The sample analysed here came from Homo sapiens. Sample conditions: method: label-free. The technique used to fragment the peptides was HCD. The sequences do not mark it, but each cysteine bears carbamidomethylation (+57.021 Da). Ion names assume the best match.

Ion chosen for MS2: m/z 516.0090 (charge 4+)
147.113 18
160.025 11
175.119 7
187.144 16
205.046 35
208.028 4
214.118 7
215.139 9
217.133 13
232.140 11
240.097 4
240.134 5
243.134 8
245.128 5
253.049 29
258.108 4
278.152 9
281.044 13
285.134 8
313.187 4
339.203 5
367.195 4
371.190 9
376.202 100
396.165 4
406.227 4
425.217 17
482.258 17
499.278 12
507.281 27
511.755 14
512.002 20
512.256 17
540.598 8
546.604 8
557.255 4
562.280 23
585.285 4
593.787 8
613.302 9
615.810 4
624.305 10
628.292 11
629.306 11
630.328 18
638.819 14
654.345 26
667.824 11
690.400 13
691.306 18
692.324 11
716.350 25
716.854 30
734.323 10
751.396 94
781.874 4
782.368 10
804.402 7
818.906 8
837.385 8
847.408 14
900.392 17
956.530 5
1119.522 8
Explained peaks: 147.11 (y1 +K), 278.15 (y2 +M), 425.22 (y3 +F), 562.28 (y4 +H), 804.40 (y6 +IE), 1119.52 (y9 +EDA), 624.31 (y10 2+ +K), 667.82 (y11 2+ +S), 716.35 (y12 2+ +P), 781.87 (y13 2+ +M), 499.28 (b4), 630.33 (b5 +M), 593.79 (b10 2+), 629.31 (b11 2+ +A), 818.91 (b14 2+ +IEH), 837.39 (y14-NH3 2+), 482.26 (b4-NH3), 613.30 (b5-NH3), 585.29 (b10-NH3 2+), 511.76 (prec-NH3 4+), 313.19 (PSK internal), 371.19 (LEQ internal), 557.26 (PSKED internal), 628.29 (PSKEDA internal), 512.00 (prec-NH3 4+ isotope), 512.26 (prec-NH3 4+ 2nd isotope), 716.85 (y12 2+ isotope)
Possible peptides:
#1 KLEQMPSKEDAIEHFMK (very strong)
Chemical formula: C90H145N23O28S2; Mass error: -0.1 ppm; Share of listed intensity explained: 37%; Neutral mass: 2060.007 Da; Residues the ladder does not order: K1-Q4, E9-D10, I12-E13